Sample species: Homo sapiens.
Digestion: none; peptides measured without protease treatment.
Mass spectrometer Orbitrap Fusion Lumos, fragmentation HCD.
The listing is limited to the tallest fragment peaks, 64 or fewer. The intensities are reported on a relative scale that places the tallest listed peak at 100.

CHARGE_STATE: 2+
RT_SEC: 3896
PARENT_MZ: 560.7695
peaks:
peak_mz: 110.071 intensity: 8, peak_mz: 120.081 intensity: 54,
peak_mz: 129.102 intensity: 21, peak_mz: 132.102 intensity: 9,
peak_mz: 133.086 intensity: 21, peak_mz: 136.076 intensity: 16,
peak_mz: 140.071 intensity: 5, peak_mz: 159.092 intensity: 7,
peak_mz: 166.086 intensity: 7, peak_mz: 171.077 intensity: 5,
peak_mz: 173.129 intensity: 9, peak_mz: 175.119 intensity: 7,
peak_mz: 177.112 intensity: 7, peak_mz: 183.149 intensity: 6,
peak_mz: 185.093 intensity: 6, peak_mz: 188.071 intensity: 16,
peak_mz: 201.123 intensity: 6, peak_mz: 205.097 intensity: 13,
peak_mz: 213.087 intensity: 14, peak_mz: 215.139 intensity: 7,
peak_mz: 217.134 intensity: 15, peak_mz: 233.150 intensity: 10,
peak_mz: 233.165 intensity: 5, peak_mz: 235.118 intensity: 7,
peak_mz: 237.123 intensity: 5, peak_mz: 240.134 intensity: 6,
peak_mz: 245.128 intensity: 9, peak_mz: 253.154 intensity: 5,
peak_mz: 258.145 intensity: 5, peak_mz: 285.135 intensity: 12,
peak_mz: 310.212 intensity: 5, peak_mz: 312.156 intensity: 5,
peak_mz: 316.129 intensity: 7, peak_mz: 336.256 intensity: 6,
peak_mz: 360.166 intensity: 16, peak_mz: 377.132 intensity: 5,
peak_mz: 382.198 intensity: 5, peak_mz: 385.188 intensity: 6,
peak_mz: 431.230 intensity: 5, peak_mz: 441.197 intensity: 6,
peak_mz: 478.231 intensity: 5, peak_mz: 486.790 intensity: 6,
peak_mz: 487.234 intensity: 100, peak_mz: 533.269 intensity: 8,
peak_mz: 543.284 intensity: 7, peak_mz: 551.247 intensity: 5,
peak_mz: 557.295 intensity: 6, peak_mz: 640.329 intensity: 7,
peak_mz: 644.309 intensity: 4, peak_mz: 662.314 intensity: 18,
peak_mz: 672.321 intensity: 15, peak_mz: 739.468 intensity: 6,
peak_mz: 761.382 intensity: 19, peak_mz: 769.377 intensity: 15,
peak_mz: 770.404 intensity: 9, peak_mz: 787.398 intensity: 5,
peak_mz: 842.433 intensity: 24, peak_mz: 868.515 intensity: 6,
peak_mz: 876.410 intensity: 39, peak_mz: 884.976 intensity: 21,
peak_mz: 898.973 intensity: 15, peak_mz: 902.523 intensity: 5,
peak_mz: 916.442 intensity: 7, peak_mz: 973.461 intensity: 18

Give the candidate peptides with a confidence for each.
- FPDVEKAEW (confident, 99%)

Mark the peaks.
487.234 = y8 2+; 120.081 = immonium F; 876.410 = y7; 761.382 = y6; 662.314 = y5; 973.461 = y8; 217.134 = a2; 213.087 = PD internal; 205.097 = y1; 245.128 = b2; 533.269 = y4; 916.442 = b8; 316.129 = y2-H2O; 640.329 = PDVEKA internal; 159.092 = immonium W; 441.197 = PDVE internal; 185.093 = PD-CO internal; 240.134 = EK-H2O internal; 312.156 = PDV internal; 258.145 = EK internal; 478.231 = y8-H2O 2+; 787.398 = b7; 644.309 = y5-H2O

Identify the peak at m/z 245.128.
The ion at m/z 245.128 is b2, corresponding to the first 2 residues (FP), charge 1+.